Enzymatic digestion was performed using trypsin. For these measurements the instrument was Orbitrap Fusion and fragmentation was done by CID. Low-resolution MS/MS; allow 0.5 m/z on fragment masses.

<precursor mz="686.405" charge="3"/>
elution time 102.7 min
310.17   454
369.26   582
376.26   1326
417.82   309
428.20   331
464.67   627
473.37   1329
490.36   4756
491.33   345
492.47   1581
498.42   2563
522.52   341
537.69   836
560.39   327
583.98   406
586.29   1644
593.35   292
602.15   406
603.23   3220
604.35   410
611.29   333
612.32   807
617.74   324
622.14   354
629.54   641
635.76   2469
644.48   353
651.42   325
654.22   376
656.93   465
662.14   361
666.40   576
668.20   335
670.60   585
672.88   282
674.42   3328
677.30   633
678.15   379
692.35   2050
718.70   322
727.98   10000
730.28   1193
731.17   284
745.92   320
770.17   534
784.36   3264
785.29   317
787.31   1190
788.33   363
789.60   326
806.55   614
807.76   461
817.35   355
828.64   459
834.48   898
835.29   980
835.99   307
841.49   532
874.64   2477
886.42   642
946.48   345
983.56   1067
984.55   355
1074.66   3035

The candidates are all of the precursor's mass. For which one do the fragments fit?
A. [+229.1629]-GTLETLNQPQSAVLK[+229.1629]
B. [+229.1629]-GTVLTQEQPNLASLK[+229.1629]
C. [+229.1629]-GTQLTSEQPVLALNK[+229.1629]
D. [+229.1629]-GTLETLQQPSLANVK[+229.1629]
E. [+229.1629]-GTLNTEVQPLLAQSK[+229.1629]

C = [+229.1629]-GTQLTSEQPVLALNK[+229.1629].

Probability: 0.99
Marked peaks: {"376.26": "y1", "473.37": "y2-NH3 or b7++", "490.36": "y2", "491.33": "y2 iso1", "492.47": "y7++", "537.69": "b8++", "586.29": "b9++ or y3-NH3", "603.23": "y3", "604.35": "y3 iso1", "611.29": "b4-H2O", "635.76": "b10++", "674.42": "y4", "692.35": "b11++", "727.98": "b12++", "730.28": "b5", "731.17": "b5 iso1", "784.36": "b13++", "787.31": "y5", "788.33": "y5 iso1", "817.35": "b6", "835.29": "y13++", "946.48": "b7", "983.56": "y7", "984.55": "y7 iso1", "1074.66": "b8"}